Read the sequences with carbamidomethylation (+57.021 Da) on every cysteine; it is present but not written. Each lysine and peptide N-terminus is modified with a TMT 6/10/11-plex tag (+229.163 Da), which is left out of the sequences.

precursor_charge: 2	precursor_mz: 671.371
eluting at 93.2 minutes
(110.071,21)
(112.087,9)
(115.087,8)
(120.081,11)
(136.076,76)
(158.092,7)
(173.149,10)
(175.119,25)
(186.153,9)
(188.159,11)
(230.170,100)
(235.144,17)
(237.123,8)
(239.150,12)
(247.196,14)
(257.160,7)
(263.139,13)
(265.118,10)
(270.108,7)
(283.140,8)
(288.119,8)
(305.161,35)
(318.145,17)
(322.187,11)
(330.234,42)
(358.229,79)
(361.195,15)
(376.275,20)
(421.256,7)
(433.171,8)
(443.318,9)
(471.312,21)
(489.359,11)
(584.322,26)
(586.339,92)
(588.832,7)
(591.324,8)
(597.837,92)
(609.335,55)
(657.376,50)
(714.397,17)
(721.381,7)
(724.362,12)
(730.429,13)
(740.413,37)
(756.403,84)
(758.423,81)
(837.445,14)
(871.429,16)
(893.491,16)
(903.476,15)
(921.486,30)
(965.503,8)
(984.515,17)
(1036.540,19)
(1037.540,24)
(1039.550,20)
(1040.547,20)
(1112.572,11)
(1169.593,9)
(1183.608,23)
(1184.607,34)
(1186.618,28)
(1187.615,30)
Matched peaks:
322.187  y2 +RF
421.256  y3 +V
584.322  y4 +Y
756.403  y6 +AT
871.429  y7 +D
984.515  y8 +I
358.229  b1 +Q
471.312  b2 +I
586.339  b3 +D
657.376  b4 +A
758.423  b5 +T
921.486  b6 +Y
588.832  b8++ +VR
305.161  y2-NH3
740.413  b5-H2O
903.476  b6-H2O
330.234  a1
443.318  a2
730.429  a5
893.491  a6
235.144  int(YV-CO)
237.123  int(TY-CO)
263.139  int(YV)
265.118  int(TY)
270.108  int(DAT-H2O)
288.119  int(DAT)
112.087  imm(R-NH3)
120.081  imm(F)
136.076  imm(Y)
230.170  intact tag
Match: QIDATYVRF (confidence 99%)
Modified residues: only the fixed ones
Molecular formula: C59[13C]4H97N14[15N]O17
Intensity explained: 60%
Bond coverage: 8 of 8
Protein match: Protein phosphatase 1 regulatory subunit 7 (Ppp1r7, Q3UM45)
Protein positions: 353-361
Taxon: Mus musculus

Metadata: Organism(s): Mus musculus. Sample details: strain: C57BL/6J background; material: hippocampus; time: postnatal day 20; extract: total proteome (phospho-enrichment flow-through), high-pH reversed-phase fraction; tmt mix: 5 control and 5 Ndr1/2 double knockout hippocampi; fraction: high-pH fraction 4. The digestion used trypsin. Mass spectrometer: Orbitrap Eclipse. Fragmentation method: HCD.